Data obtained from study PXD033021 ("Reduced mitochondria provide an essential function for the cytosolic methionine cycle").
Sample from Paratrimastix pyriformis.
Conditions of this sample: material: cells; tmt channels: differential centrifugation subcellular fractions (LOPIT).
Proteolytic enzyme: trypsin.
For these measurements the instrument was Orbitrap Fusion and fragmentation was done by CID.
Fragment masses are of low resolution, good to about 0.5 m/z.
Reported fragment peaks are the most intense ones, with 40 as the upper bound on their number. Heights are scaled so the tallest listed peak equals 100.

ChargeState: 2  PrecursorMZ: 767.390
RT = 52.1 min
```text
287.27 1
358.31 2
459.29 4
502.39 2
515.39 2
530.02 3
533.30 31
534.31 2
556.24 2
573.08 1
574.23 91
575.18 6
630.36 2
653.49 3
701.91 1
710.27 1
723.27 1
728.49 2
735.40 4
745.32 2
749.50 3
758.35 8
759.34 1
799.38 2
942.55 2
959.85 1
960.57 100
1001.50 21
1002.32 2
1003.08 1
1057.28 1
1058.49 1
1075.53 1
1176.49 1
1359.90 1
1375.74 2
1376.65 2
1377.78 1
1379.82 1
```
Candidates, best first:
1. [+229.1629]-GATDPQSDGLSTR, probability 99%
Protein match: TmcB/TmcC TPR repeats domain-containing protein (PAPYR_9427, A0ABQ8U8C6); Taxon: Paratrimastix pyriformis
Peak labels:
y5: 533.30
y5 M+1: 534.31
b4: 574.23
b4 M+1: 575.18
b5-H2O: 653.49
y7: 735.40
precursor-H2O 2+: 758.35
y9-H2O: 942.55
y9: 960.57
b8: 1001.50
b8 M+1: 1002.32